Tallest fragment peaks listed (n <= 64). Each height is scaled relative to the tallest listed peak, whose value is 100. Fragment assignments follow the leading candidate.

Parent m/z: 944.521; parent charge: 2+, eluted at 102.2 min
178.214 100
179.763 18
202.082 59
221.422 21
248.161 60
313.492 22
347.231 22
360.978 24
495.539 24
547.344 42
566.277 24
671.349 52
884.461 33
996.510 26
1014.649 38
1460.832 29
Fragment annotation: 202.082 -> b2; 248.161 -> y2; 347.231 -> y3; 547.344 -> y5; 671.349 -> b12++; 1014.649 -> y9
Sequence: SNLNDSDKLQLLSLVTK
Conf.: 90%
Modified residues: none; Formula: C81H142N22O29; Calculated monoisotopic mass: 1887.0313 Da; Share of listed intensity explained: 46%; Taxon: Homo sapiens; Measured neutral mass: 1887.027 Da

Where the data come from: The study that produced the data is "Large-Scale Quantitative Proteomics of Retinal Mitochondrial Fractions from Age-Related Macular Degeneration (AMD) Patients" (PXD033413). Material from Homo sapiens was analysed. Sample details: material: retinal pigment epithelium, organelle-enriched fraction; clinical group: early AMD (Minnesota Grading System stage 2). Protease used: trypsin. Instrument of acquisition: Orbitrap Fusion Lumos.